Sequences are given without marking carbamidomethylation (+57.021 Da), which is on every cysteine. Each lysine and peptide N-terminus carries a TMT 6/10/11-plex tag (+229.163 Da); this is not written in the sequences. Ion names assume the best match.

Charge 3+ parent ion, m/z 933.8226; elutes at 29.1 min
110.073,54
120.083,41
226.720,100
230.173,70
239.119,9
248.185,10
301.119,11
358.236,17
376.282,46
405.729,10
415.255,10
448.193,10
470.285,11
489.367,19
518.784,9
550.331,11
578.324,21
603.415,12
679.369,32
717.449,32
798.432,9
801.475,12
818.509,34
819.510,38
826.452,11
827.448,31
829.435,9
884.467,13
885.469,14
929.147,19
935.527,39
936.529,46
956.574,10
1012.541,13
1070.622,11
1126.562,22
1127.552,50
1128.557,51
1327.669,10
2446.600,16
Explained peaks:
* 376.282 = y1 +K
* 489.367 = y2 +L
* 603.415 = y3 +N
* 717.449 = y4 +N
* 818.509 = y5 +T
* 358.236 = b2 +GA
* 415.255 = b3 +G
* 578.324 = b4 +Y
* 679.369 = b5 +T
* 826.452 = b6 +F
* 1126.562 = b9 +GQD
* 801.475 = y5-17
* 550.331 = a4
* 301.119 = int. GQD
* 448.193 = int. FGQD
* 110.073 = immonium H
* 120.083 = immonium F
* 230.173 = whole tag
What it could be:
1. GAGYTFGQDISEQFNHTNNLK: 0.99
Theoretical neutral mass: 2798.4030 Da
Precursor mass error: +15.4 ppm
Share of listed intensity explained: 47%
Bond coverage: 11 of 20
Stretches of unproven order: G1-A2, G7-D9, I10-H16

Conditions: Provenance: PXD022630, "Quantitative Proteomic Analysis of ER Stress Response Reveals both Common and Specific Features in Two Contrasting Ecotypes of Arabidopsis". Taxon: Arabidopsis thaliana. Sample conditions: material: whole seedlings. enzyme=trypsin. Instrument = Q Exactive; fragmentation = HCD.